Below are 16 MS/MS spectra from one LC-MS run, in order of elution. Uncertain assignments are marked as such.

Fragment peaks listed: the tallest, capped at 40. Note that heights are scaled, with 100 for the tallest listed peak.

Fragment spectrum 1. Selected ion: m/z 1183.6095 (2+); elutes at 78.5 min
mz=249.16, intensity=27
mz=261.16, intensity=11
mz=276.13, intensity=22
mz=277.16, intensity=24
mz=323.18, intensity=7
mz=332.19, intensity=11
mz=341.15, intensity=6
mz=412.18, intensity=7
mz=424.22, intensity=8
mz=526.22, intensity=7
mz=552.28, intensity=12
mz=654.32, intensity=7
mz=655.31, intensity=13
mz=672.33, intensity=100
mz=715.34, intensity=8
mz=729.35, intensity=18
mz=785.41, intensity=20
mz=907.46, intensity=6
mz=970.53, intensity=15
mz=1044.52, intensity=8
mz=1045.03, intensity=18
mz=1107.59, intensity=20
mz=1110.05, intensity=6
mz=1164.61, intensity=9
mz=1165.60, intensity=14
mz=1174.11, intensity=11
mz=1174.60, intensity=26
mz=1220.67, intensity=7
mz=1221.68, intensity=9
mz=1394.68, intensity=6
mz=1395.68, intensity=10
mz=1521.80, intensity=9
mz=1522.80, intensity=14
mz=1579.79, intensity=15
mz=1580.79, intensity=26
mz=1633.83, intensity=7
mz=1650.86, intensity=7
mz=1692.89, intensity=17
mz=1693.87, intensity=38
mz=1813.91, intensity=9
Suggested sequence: GKAPEIGSEIAFPSLQHAAQ(+0.98)ANK via the M+1 peak, probability 0.25; or GKAPEIGSEIAFPSLQ(+0.98)HAAQANK via the M+1 peak, probability 0.25
Identified fragments for the first candidate: 261.16 = y2; 332.19 = y3; 1044.52 = b21-NH3 2+; 1045.03 = b21-NH3 2+ isotope; 1110.05 = b22 2+; 1165.60 = y11; 1174.11 = parent-H2O 2+; 1174.60 = parent-NH3 2+

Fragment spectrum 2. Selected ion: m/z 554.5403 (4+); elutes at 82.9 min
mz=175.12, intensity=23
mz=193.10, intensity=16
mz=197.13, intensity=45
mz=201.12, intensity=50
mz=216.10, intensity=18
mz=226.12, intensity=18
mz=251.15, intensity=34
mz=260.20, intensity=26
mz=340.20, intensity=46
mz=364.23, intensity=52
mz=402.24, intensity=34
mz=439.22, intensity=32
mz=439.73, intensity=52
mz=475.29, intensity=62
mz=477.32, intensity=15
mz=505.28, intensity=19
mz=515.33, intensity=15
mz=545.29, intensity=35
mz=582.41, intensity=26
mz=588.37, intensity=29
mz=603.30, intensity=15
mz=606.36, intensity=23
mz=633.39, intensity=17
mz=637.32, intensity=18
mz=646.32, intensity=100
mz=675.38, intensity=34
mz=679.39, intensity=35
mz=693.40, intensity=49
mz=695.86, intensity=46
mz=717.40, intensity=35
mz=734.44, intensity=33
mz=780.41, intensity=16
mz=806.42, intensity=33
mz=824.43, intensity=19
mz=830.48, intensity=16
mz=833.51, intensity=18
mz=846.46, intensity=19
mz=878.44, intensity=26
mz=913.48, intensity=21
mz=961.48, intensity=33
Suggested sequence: IIHLESMVSDKDEEISQLK via the M+1 peak, probability 0.99
Formula: C95H160N24O34S
Explained intensity: 55%
Stretches of unproven order: I1-H3, S9-D10, S16-Q17, L18-K19
Identified fragments: 201.12 = int. IS; 216.10 = int. SQ; 251.15 = int. IH; 260.20 = y2; 364.23 = b3; 475.29 = y4; 477.32 = b4; 545.29 = y9 2+; 588.37 = y5; 606.36 = b5; 637.32 = y11-H2O 2+; 646.32 = y11 2+; 675.38 = b6-H2O; 693.40 = b6; 695.86 = y12 2+; 806.42 = b7-H2O; 824.43 = b7; 846.46 = y7; 961.48 = y8

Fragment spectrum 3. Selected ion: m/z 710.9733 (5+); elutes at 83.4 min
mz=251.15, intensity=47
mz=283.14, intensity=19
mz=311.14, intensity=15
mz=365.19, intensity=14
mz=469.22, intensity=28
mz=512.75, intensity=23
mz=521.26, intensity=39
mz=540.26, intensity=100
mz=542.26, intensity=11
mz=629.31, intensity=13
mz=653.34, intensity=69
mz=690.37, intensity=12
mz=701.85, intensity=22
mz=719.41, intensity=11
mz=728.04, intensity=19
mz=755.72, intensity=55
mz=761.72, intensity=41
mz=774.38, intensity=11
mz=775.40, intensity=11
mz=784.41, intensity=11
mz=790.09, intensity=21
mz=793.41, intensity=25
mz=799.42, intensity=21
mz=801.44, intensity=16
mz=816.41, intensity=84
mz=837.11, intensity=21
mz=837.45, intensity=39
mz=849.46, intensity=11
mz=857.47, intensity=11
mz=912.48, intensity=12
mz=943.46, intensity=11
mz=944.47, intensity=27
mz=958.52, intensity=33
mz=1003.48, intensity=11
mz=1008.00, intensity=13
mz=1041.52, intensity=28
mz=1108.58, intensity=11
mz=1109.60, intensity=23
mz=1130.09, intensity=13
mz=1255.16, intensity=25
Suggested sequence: LHNILQPYHHHIVEQHANTLLPQYLAMYR via the M+1 peak, probability 0.90
Formula: C163H245N47O41S
Explained intensity: 62%
Stretches of unproven order: L1-H2, I4-Q6, P7-N18, M27-R29
Identified fragments: 251.15 = b2; 365.19 = b3; 469.22 = y3; 512.75 = y8-NH3 2+; 521.26 = y8 2+; 540.26 = y4; 653.34 = y5; 719.41 = b6; 728.04 = b18 3+; 761.72 = b19 3+; 799.42 = b20 3+; 816.41 = y6; 837.11 = b21 3+; 837.45 = b21 3+ isotope; 944.47 = y7; 1041.52 = y8; 1255.16 = b21 2+

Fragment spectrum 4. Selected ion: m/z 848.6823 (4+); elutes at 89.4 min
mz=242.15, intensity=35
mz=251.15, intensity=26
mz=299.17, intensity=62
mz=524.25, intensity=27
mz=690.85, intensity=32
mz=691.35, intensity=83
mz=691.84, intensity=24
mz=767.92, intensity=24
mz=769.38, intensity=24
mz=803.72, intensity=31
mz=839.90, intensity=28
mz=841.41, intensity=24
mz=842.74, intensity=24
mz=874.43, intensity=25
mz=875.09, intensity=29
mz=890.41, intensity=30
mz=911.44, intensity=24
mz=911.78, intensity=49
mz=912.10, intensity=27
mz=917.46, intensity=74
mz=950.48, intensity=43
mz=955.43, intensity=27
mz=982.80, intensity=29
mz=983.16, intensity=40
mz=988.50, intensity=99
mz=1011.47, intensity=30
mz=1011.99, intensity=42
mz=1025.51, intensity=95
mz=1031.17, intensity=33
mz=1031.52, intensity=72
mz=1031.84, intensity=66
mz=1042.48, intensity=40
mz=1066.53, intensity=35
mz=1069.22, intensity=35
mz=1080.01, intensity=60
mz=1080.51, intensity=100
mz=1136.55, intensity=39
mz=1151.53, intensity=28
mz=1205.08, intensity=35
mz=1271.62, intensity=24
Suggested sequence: ANLQNVEVIHIHIEGNAEHTKEEYEGIFR via the M+2 peak, probability 0.90
Formula: C149H229N43O48
Explained intensity: 56%
Stretches of unproven order: A1-L3, I13-E14, G15-H19, T20-K21, E22-R29
Identified fragments: 242.15 = int. LQ; 251.15 = int. IH; 299.17 = b3; 524.25 = b5-NH3; 769.38 = b7; 803.72 = y20 3+; 841.41 = y21 3+; 874.43 = y22 3+; 890.41 = y15 2+; 917.46 = y23 3+; 950.48 = y24 3+; 988.50 = y25 3+; 1011.47 = y17 2+; 1031.17 = y26 3+; 1031.52 = y26 3+ isotope; 1042.48 = y8; 1080.01 = y18 2+; 1080.51 = y18 2+ isotope; 1136.55 = y19 2+; 1205.08 = y20 2+; 1271.62 = y10

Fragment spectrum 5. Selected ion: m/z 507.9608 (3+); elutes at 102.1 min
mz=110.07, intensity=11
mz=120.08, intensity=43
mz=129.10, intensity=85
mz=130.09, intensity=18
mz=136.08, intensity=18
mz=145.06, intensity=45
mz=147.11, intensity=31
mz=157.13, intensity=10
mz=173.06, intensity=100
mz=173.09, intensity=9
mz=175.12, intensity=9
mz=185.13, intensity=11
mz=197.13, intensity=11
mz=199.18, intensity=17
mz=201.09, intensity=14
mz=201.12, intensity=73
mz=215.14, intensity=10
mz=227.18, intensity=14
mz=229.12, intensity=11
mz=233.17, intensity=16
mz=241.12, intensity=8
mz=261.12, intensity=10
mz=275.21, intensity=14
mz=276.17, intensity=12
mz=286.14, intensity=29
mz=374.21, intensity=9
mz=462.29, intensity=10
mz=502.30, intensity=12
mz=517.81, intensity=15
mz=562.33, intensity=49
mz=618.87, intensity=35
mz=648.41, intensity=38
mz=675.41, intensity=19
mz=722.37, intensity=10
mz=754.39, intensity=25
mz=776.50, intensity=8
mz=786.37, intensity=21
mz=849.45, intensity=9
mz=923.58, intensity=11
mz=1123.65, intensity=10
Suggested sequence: (+43.01)-ELLAEFKPYIKK, probability 0.90
Formula: C73H116N16O19
Explained intensity: 76%
Stretches of unproven order: A4-E5, P8-I10
Identified fragments: 120.08 = F immonium; 129.10 = y1-H2O; 130.09 = y1-NH3; 136.08 = Y immonium; 145.06 = a1; 147.11 = y1; 157.13 = int. LA-CO; 173.06 = b1; 173.09 = int. AE-CO; 185.13 = int. LA; 199.18 = int. LL-CO; 201.09 = int. AE; 227.18 = int. LL; 261.12 = int. PY; 275.21 = y2; 276.17 = int. FK; 286.14 = b2; 374.21 = int. PYI; 462.29 = y7 2+; 502.30 = int. KPYI; 517.81 = y8-H2O 2+; 562.33 = y9 2+; 618.87 = y10 2+; 648.41 = y5; 675.41 = y11 2+; 776.50 = y6; 923.58 = y7; 1123.65 = y9

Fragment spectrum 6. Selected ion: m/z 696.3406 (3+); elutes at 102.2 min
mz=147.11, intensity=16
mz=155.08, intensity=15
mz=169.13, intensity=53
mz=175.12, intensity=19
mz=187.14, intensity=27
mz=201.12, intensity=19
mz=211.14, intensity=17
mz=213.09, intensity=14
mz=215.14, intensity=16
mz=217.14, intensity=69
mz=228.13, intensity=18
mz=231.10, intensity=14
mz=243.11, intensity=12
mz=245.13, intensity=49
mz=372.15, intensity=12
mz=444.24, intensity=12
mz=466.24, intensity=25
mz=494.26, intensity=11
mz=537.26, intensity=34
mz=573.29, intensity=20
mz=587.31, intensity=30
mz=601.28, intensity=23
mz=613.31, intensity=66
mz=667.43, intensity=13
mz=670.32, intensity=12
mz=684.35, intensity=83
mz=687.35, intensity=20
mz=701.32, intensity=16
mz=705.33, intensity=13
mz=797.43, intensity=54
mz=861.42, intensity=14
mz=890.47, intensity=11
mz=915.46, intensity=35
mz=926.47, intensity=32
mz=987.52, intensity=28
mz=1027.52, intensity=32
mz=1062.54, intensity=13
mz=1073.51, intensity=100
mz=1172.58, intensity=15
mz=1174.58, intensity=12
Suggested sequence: IMVQANQEVPDFLHDMAK via the M+1 peak, probability 0.85
Formula: C91H144N24O28S2
Explained intensity: 32%
Stretches of unproven order: I1-M2, V3-E8, P10-D11, F12-L13, H14-A17
Identified fragments: 147.11 = y1; 201.12 = y2-NH3; 217.14 = a2; 245.13 = b2; 372.15 = int. NQE; 537.26 = y9 2+; 601.28 = y5; 861.42 = y7; 1073.51 = y9; 1172.58 = y10

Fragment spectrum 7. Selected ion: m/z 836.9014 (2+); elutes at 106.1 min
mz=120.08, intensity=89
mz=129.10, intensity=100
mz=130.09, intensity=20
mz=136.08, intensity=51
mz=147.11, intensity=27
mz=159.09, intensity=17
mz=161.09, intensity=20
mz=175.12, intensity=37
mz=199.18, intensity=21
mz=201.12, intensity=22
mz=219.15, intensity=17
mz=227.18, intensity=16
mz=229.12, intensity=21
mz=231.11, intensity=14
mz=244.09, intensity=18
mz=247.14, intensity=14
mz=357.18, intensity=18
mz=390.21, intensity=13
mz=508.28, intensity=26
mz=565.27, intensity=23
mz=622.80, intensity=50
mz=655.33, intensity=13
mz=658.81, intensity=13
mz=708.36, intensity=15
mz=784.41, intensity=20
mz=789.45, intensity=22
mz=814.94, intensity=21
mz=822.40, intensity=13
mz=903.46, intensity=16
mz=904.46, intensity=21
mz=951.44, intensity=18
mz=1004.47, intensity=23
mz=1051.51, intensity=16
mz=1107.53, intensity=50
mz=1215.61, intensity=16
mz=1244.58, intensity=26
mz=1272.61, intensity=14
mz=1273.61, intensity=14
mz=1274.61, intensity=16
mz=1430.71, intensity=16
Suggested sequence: GADLAHGVENLMSAMR via the M+1 peak, probability 0.99
Formula: C68H114N22O23S2
Explained intensity: 25%
Stretches of unproven order: G1-D3, G7-V8, N10-M15
Identified fragments: 175.12 = y1; 244.09 = b3; 357.18 = b4; 565.27 = b6; 622.80 = y11 2+; 822.40 = y7; 951.44 = y8; 1107.53 = y10; 1244.58 = y11

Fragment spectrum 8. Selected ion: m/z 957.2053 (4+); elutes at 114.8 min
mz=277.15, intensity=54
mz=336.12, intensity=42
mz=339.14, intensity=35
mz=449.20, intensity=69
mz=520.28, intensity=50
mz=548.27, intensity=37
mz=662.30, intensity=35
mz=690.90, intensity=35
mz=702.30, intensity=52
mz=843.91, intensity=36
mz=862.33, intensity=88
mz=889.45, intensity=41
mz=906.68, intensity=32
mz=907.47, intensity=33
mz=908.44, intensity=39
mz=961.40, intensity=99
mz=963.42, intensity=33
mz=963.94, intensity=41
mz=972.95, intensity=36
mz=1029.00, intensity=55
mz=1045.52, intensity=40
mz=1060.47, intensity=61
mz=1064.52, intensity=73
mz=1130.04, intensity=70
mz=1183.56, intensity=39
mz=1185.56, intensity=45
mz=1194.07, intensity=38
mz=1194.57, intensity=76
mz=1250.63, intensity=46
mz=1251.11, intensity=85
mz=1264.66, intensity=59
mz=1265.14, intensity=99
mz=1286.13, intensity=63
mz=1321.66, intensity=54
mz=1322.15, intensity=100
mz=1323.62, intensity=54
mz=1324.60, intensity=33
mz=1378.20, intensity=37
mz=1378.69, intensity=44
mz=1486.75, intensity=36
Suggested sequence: LYGDVGSC(+57.02)SELAALQMAIQEGKVENVVVC(+57.02)GHSNC(+57.02)K via the M+3 peak, probability 0.98
Formula: C159H260N46O55S4
Explained intensity: 65%
Stretches of unproven order: L1-Y2, G3-D4, G6-E10, A13-L14, I18-Q19, G21-V26, G30-K35
Identified fragments: 277.15 = b2; 336.12 = int. YGD; 339.14 = int. HSN; 449.20 = b4; 520.28 = a5; 548.27 = b5; 702.30 = y6; 843.91 = y15 2+; 862.33 = y7; 908.44 = y16 2+; 961.40 = y8; 963.94 = y17-NH3 2+; 1029.00 = y18 2+; 1060.47 = y9; 1064.52 = y19 2+; 1130.04 = y20 2+; 1185.56 = y21-NH3 2+; 1194.07 = y21 2+; 1194.57 = y21 2+ isotope; 1286.13 = y23 2+; 1321.66 = y24 2+; 1322.15 = y24 2+ isotope; 1323.62 = b25-H2O 2+; 1378.20 = y25 2+

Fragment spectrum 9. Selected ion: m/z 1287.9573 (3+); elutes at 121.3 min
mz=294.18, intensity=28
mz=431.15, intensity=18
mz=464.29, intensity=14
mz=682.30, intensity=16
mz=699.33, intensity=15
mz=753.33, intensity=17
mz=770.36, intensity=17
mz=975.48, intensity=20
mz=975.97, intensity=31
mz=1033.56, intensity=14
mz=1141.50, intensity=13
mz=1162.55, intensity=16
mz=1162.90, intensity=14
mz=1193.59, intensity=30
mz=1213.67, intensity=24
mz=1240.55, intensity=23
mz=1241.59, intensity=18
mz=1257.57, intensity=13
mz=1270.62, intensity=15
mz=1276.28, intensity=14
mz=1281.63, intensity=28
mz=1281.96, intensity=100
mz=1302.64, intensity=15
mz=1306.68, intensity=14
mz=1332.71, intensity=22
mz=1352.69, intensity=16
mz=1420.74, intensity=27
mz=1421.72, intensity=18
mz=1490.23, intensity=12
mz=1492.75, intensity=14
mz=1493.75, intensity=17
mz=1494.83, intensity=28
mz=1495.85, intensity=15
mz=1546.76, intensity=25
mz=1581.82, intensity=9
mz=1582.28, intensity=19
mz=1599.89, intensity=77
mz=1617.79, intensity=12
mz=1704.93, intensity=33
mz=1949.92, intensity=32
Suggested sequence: QFTHNAALC(+57.02)DVGPTVLDVMGLEC(+57.02)PKEMTGTSLLQ(+0.98)K, probability 0.40; or QFTHNAALC(+57.02)DVGPTVLDVMGLEC(+57.02)PKEMTGTSLLQK via the M+1 peak, probability 0.20
Deamidation and a 13C precursor both add about 1 Da.
Identified fragments for the first candidate: 682.30 = b6-NH3; 699.33 = b6; 753.33 = b7-NH3; 770.36 = b7; 1240.55 = b11-NH3; 1257.57 = b11; 1281.96 = parent-H2O 3+; 1352.69 = y25 2+; 1490.23 = y27 2+; 1493.75 = y13; 1546.76 = y28 2+; 1582.28 = y29 2+; 1617.79 = y30 2+

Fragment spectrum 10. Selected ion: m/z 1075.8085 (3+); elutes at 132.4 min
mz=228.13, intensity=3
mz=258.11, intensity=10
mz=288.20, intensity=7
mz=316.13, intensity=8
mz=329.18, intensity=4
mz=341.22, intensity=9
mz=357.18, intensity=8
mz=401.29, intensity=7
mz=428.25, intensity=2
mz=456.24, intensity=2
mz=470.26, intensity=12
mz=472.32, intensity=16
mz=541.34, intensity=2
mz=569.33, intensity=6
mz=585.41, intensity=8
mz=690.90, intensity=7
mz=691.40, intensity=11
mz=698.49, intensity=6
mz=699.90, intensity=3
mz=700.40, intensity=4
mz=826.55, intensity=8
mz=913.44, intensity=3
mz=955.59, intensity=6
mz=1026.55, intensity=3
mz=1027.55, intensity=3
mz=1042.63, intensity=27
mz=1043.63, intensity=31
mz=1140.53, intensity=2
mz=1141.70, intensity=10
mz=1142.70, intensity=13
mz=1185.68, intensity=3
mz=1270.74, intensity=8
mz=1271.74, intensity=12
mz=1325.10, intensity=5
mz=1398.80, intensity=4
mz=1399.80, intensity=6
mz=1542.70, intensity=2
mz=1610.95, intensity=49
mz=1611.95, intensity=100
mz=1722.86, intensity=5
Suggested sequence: WEMQPSWFYGSPANPSMWRPFESYDK via the M+2 peak, probability 0.60
Identified fragments: 316.13 = b2; 1325.10 = y22 2+; 1542.70 = y12

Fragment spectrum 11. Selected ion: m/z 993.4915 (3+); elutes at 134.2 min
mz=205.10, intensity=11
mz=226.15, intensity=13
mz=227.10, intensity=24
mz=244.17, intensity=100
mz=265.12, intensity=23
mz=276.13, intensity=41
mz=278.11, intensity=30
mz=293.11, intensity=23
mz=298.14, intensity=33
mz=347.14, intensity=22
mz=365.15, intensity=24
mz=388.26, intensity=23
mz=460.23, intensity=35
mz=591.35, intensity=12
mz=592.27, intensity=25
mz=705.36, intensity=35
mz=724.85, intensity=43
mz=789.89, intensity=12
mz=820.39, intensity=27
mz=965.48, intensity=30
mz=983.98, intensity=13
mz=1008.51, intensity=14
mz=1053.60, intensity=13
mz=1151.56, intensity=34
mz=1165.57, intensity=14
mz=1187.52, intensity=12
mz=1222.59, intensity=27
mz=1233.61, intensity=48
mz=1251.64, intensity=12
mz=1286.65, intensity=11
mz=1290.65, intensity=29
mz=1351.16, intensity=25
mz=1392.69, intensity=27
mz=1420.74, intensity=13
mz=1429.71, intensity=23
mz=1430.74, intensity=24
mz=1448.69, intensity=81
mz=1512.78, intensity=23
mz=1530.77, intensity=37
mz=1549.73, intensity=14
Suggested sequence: (+57.02)-YGSLNLDGLKDPVTPEAWNEMFSIPK, probability 0.70
Identified fragments: 226.15 = y2-H2O; 227.10 = int. PE; 244.17 = y2; 278.11 = b2; 298.14 = int. PEA; 347.14 = b3-H2O; 365.15 = b3; 591.35 = y5; 592.27 = b5; 705.36 = b6; 724.85 = y12 2+; 820.39 = b7; 965.48 = y8; 1151.56 = y9; 1222.59 = y10; 1233.61 = b11; 1448.69 = y12; 1512.78 = b14-H2O; 1530.77 = b14; 1549.73 = y13

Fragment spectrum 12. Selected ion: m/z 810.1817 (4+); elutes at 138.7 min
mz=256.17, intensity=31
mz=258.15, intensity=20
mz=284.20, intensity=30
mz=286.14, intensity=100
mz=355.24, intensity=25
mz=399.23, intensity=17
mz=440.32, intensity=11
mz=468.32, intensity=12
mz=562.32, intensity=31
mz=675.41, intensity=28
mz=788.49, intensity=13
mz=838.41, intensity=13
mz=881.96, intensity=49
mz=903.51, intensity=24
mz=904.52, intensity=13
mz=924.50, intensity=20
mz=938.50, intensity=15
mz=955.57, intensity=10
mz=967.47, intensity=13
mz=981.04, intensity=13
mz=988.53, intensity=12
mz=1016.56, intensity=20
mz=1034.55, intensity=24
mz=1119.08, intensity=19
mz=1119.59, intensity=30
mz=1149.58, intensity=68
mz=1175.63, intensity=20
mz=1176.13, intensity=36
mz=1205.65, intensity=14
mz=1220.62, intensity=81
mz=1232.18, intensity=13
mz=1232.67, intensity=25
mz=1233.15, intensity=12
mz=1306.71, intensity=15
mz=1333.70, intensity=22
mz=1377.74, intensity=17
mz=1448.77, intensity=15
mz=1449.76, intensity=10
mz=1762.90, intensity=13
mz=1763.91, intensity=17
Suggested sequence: AALAGGTTMIIDFVIPAKGESLLEAYDKWR via the M+1 peak, probability 0.90
Formula: C148H234N36O43S
Explained intensity: 28%
Stretches of unproven order: A1-L3, A4-M9, D12-V14, P16-L23, A25-R30
Identified fragments: 256.17 = b3; 838.41 = y6; 881.96 = y15 2+; 938.50 = y16 2+; 967.47 = y7; 1119.08 = y19 2+; 1119.59 = y19 2+ isotope; 1175.63 = y20 2+; 1176.13 = y20 2+ isotope; 1232.18 = y21 2+; 1762.90 = y15; 1763.91 = y15 isotope

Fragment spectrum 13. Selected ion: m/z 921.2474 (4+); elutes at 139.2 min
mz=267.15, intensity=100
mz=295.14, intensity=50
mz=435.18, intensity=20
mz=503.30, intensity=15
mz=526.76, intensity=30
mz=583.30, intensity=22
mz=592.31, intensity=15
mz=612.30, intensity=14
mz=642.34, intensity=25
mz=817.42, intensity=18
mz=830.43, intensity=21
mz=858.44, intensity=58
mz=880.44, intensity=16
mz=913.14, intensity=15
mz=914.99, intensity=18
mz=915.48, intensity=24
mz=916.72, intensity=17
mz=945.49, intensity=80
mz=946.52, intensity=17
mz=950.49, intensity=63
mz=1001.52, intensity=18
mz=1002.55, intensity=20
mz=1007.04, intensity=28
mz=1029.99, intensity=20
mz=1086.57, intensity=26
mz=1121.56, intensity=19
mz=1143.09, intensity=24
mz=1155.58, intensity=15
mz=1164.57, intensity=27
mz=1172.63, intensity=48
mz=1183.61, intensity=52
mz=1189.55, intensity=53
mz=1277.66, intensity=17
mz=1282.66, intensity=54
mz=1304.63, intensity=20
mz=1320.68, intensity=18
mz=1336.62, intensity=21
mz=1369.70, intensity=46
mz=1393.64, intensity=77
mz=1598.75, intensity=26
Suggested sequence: VFTIHENQTLVINSALAIGC(+57.02)NLVNIGAGDLAEGKK via the M+2 peak, probability 0.90
Formula: C161H267N45O51S
Explained intensity: 42%
Stretches of unproven order: V1-L10, N13-A15, G19-V23, N24-I25, G26-K35
Identified fragments: 526.76 = b9-H2O 2+; 583.30 = b10-H2O 2+; 592.31 = b10 2+; 858.44 = y17 2+; 914.99 = y18 2+; 945.49 = y10; 950.49 = y19 2+; 1002.55 = b19-H2O 2+; 1007.04 = y20 2+; 1143.09 = y23 2+; 1155.58 = y12-NH3; 1172.63 = y12; 1183.61 = b10; 1282.66 = b11

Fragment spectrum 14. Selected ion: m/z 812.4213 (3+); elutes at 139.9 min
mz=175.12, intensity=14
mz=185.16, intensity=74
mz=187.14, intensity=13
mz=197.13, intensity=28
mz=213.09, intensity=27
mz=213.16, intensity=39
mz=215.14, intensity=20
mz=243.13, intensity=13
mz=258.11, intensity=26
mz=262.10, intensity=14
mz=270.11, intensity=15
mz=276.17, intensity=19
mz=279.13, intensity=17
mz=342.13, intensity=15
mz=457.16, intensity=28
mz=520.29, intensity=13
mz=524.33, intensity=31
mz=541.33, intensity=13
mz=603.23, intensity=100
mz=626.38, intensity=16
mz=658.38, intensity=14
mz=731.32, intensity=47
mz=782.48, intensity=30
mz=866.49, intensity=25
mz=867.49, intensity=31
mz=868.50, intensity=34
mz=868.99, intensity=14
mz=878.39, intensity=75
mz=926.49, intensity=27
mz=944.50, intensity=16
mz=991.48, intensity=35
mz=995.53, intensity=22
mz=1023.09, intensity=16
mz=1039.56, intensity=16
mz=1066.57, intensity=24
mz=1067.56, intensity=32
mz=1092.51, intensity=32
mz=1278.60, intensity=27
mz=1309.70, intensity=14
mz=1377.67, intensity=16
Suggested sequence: VISSTGIGQTIVWTLFKPDEDQ via the M+1 peak, probability 0.99
Formula: C110H172N26O36
Explained intensity: 62%
Stretches of unproven order: V1-I2, S3-I7, G8-T10, P18-E20, D21-Q22
Identified fragments: 185.16 = a2; 187.14 = int. TI-CO; 197.13 = int. TI-H2O; 213.09 = int. PD; 213.16 = b2; 215.14 = int. TI; 262.10 = y2; 276.17 = int. FK; 342.13 = int. PDE; 457.16 = int. PDED; 603.23 = y5; 658.38 = b7; 731.32 = y6; 878.39 = y7; 926.49 = b10-H2O; 944.50 = b10; 991.48 = y8; 1092.51 = y9; 1278.60 = y10; 1377.67 = y11

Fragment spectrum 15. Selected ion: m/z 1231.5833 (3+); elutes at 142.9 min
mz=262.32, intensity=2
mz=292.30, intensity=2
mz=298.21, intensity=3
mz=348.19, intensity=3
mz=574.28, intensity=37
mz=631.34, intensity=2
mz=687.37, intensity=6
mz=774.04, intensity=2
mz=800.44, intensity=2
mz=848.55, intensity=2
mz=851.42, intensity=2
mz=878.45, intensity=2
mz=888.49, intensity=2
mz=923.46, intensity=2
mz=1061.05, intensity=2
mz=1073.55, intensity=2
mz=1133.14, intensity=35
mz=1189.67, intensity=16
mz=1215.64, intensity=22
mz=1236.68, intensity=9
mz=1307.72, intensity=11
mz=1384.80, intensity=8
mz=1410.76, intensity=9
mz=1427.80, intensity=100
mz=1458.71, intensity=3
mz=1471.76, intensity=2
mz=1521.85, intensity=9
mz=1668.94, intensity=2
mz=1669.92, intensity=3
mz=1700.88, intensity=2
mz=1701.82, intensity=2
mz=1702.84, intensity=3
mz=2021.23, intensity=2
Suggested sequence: ASLSVYNNNWSNIYDFTPAAGETTWSLLPENSK via the M+3 peak, probability 0.15; or ASLSVYNNNWSN(+0.98)IYDFTPAAGETTWSLLPENSK via the M+2 peak, probability 0.10; or ASLSVYNN(+0.98)NWSNIYDFTPAAGETTWSLLPENSK via the M+2 peak, probability 0.10; or ASLSVYN(+0.98)NNWSNIYDFTPAAGETTWSLLPENSK via the M+2 peak, probability 0.10
Deamidation and a 13C precursor both add about 1 Da.
Identified fragments for the first candidate: 348.19 = y3; 574.28 = y5; 687.37 = y6; 800.44 = y7; 1073.55 = y9; 1700.88 = y16

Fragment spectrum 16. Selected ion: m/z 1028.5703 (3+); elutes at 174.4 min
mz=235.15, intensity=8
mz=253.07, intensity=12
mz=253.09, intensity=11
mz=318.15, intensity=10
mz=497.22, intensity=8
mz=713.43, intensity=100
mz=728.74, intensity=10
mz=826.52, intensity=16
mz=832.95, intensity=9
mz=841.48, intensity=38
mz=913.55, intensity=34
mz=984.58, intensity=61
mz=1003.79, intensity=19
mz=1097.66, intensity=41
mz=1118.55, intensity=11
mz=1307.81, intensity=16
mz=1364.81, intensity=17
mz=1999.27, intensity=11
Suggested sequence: LVAAPLFELFDNAPGYGPIIASLPQLLSR via the M+1 peak, probability 0.85
Formula: C146H228N34O39
Explained intensity: 77%
Stretches of unproven order: L1-E8, L9-Y16, P18-I19, P24-R29
Identified fragments: 318.15 = int. PGY; 713.43 = y6; 826.52 = y7; 841.48 = b8; 913.55 = y8; 984.58 = y9; 1097.66 = y10; 1307.81 = y12; 1364.81 = y13

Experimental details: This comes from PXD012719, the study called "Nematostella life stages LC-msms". The sample was prepared from Nematostella vectensis. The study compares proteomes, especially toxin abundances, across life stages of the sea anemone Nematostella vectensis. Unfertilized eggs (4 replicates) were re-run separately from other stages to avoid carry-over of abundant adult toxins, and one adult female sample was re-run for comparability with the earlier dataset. Enzymatic digestion was performed using trypsin. These are HCD spectra acquired on Q Exactive.